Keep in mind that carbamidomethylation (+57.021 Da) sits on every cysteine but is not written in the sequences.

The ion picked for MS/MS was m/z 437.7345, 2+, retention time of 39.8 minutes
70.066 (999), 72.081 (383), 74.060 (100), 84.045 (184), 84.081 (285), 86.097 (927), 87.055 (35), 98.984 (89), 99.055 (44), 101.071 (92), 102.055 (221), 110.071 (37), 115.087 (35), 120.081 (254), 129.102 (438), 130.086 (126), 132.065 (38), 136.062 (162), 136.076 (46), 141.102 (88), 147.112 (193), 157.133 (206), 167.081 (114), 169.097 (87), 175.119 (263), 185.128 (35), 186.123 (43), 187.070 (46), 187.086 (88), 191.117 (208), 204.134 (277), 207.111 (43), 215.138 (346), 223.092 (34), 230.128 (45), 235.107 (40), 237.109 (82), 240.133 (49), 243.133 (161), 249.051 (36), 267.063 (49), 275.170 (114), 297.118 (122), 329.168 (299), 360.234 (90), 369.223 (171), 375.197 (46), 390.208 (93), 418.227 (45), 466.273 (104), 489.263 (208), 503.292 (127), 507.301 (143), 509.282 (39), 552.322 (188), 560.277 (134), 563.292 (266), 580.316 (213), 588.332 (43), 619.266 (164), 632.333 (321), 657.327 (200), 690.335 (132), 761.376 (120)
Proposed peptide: LEELTNR
Reliability: 40%
Next best: LEEEARK - 35%; IEEERAK - 20%
Observed mass: 873.454 Da
Fragment ions for the first candidate: 74.060 = imm(T), 84.045 = imm(E-18), 86.097 = imm(L/I), 87.055 = imm(N), 102.055 = imm(E), 175.119 = y1, 215.138 = a2, 243.133 = b2, 390.208 = y3, 503.292 = y4, 632.333 = y5, 761.376 = y6

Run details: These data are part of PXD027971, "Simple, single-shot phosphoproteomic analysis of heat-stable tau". Species in the dataset: Macaca mulatta and Rattus norvegicus. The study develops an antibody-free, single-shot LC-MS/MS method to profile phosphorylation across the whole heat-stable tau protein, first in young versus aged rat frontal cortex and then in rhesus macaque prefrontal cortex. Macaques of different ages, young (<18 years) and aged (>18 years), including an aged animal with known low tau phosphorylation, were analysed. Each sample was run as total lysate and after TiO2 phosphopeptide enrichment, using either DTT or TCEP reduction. Recorded for this sample: material: dorsolateral prefrontal cortex; time: 7 years of age; age group: young; extract: heat-stable fraction, total lysate (unenriched). Peptides were produced with trypsin as the protease. MS used: Q Exactive.